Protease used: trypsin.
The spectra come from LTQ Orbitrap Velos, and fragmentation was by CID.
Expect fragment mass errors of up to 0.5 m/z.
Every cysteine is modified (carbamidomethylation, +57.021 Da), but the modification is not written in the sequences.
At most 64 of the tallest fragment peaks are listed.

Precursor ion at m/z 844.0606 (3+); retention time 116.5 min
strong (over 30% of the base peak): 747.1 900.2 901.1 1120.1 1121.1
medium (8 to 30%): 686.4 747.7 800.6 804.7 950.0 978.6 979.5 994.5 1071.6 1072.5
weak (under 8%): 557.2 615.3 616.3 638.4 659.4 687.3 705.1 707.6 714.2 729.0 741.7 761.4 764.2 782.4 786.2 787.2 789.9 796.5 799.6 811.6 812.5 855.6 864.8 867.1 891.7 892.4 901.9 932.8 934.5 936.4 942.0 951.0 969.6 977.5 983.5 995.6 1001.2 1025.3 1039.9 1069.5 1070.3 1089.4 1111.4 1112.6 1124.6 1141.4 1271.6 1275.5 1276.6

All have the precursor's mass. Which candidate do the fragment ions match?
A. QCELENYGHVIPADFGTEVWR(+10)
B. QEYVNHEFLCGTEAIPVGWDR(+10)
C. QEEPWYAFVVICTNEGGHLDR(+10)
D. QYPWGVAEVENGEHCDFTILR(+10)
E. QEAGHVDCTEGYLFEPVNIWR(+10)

Candidate D: QYPWGVAEVENGEHCDFTILR(+10).

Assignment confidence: very high
Assignments: 659.4 (y5); 686.4 (y11(2+)); 747.1 (y19(3+)); 800.6 (y13(2+)); 900.2 (y15(2+)); 934.5 (y7); 950.0 (y16(2+)); 978.6 (y17(2+)); 1071.6 (y8 or y18(2+)); 1120.1 (y19(2+))